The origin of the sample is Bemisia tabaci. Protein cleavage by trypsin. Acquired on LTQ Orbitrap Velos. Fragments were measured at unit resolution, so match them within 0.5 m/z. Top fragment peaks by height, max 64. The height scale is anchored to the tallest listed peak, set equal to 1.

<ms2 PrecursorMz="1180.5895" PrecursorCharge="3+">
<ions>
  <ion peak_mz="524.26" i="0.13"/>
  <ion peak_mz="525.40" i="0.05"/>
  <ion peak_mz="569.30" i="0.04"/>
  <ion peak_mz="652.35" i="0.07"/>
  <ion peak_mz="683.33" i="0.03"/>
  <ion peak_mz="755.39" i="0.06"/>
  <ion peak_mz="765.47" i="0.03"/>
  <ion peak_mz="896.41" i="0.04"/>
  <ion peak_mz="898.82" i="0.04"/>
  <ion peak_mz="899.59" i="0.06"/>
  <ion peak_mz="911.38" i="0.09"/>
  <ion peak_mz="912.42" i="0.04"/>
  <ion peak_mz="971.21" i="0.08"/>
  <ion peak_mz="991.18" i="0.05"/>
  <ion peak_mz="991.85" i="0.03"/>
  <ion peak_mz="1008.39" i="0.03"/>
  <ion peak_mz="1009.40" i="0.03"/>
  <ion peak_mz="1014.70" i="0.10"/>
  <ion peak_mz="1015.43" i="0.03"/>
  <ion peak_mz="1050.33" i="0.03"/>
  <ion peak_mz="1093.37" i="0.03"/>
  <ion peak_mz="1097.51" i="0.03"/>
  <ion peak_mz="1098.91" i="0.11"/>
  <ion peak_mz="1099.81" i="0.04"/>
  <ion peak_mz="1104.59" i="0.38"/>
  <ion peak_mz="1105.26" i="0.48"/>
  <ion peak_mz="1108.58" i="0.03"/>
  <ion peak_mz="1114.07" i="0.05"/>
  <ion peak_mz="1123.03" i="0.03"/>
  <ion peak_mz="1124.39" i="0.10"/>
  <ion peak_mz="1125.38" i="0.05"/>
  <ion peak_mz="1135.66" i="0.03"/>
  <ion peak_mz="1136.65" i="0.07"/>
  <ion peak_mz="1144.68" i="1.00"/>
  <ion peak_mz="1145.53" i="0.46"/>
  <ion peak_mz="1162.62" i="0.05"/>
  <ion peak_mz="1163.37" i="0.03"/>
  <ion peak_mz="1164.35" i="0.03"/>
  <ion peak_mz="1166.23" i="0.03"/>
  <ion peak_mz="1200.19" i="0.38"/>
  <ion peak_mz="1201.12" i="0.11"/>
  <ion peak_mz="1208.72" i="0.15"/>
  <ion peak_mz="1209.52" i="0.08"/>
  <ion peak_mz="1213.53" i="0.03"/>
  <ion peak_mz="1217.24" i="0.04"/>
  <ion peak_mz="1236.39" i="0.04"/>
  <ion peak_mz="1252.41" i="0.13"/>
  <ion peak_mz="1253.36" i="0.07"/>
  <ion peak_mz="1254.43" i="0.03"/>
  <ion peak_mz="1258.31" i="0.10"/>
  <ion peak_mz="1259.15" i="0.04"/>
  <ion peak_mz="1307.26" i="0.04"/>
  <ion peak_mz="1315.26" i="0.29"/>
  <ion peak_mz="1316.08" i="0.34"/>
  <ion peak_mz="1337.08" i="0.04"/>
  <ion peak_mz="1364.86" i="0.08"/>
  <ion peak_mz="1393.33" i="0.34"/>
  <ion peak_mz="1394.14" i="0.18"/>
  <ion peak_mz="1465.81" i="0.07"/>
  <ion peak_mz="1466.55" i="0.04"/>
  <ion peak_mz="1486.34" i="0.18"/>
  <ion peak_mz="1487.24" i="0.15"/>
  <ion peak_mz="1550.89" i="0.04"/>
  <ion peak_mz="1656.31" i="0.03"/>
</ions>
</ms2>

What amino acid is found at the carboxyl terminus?
Arginine [R].

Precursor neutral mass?
3538.747 Da = 3 × (m/z − 1.00728).

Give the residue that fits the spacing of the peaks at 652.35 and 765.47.
Peak-to-peak difference 113.12; matches leucine or isoleucine (L/I), residue mass 113.08.

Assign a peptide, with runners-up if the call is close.
LDPNEWGVNVQPYSGSPANMAVYTALLKPHDR
How sure: secure

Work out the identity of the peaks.
524.26 -> y4; 525.40 -> y4 isotope; 569.30 -> b5; 652.35 -> y5; 755.39 -> b6; 765.47 -> y6; 898.82 -> y16++; 911.38 -> b8; 912.42 -> b8 isotope; 971.21 -> y18++; 1008.39 -> b9-NH3; 1014.70 -> y19++; 1098.91 -> y30-H2O+++ or y30-NH3+++; 1104.59 -> y30+++; 1124.39 -> b10; 1125.38 -> b10 isotope; 1144.68 -> y21++; 1208.72 -> y22++; 1213.53 -> y10; 1252.41 -> b11; 1253.36 -> b11 isotope; 1258.31 -> y23++; 1315.26 -> y24++; 1364.86 -> y25++; 1393.33 -> y26++; 1486.34 -> y27++; 1550.89 -> y28++; 1656.31 -> y30++

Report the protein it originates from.
Serine hydroxymethyltransferase (BEMITA_LOCUS12889, A0A7S5HGG8), residues 101 to 132.

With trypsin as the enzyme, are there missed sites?
Count: 0.

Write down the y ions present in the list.
y4, y5, y6, y10, y16, y18, y19, y21, y22, y23, y24, y25, y26, y27, y28 and y30.

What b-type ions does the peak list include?
b5, b6, b8, b10 and b11.